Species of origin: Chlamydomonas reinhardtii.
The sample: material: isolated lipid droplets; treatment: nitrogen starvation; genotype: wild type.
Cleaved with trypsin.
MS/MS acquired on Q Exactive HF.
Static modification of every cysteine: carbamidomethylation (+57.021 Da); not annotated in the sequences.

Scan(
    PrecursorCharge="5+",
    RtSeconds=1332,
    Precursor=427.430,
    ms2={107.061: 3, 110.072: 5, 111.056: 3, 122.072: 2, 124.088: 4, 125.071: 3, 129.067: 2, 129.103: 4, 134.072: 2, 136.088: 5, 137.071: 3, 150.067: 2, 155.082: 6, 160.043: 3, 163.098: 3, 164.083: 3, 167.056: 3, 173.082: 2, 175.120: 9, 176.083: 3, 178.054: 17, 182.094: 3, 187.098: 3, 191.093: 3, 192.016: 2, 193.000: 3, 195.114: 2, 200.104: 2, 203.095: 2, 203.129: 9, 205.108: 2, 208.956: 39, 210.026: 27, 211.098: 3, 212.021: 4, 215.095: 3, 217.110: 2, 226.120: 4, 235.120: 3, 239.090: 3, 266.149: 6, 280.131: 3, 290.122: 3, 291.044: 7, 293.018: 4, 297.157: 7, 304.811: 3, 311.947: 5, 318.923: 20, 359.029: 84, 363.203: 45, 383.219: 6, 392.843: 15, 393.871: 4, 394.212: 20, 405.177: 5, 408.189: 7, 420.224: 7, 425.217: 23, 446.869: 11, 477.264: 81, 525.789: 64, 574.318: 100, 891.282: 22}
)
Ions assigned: y1 +R = 175.12, y8^2+ = 477.26, y9^2+ +P = 525.79, y10^2+ +P = 574.32, y10^3+ = 383.22, b2 +QA = 200.10, b3 +P = 297.16, b4 +P = 394.21, y7-NH3^2+ = 420.22, b2-H2O = 182.09, b3-NH3 = 280.13, internal GA = 129.07, internal GP = 155.08, internal PP = 195.11, internal PQ = 226.12, internal PH = 235.12, internal APP = 266.15, internal APPP = 363.20, internal PQGAA = 425.22, immonium H = 110.07
Putative IDs:
#1 QAPPPAPQGAAPPPHHGPPRR [0.90]
PTMs: none | Formula: C95H145N33O24 | Theoretical neutral mass: 2132.1140 Da | Protein: Uncharacterized protein (CHLRE_10g428650v5, A0A2K3D9N8) | Protein's organism: Chlamydomonas reinhardtii | Residues the ladder does not order: Q1-A2, P5-A11, P14-R20